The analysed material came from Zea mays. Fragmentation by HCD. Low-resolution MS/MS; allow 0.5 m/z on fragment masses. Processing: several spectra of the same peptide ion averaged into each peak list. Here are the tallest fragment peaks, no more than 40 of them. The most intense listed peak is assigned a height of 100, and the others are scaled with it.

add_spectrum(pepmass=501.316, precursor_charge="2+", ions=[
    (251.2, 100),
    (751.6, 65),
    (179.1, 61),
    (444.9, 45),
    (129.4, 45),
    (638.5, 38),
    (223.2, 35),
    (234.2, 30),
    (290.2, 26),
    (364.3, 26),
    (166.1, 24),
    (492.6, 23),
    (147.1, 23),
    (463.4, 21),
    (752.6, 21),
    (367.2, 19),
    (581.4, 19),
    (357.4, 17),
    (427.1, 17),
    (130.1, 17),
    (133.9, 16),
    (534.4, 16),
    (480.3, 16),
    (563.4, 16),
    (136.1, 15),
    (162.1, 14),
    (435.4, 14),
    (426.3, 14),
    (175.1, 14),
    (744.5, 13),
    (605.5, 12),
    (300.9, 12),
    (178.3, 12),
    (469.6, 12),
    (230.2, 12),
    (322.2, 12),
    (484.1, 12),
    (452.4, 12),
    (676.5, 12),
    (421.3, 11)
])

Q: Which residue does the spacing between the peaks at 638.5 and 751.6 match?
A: Taking the difference yields 113.1, in agreement with leucine or isoleucine (L/I), residue mass 113.1.

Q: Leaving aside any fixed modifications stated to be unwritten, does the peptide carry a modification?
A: No, there is none to report.

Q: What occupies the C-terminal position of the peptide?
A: K = lysine.

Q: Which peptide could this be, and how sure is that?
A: LHIVLHAAK (secure)

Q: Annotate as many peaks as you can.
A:
b2	251.2
y7	751.6
y8++	444.9
y6	638.5
a2	223.2
b3	364.3
parent-H2O++	492.6
y1	147.1
b4	463.4
y7 M+1	752.6
a4	435.4
y4	426.3

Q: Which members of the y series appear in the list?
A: y1, y4, y6, y7 and y8.

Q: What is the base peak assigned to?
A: m/z 251.2 is labelled b2, which refers to the first 2 residues (LH), charge 1+.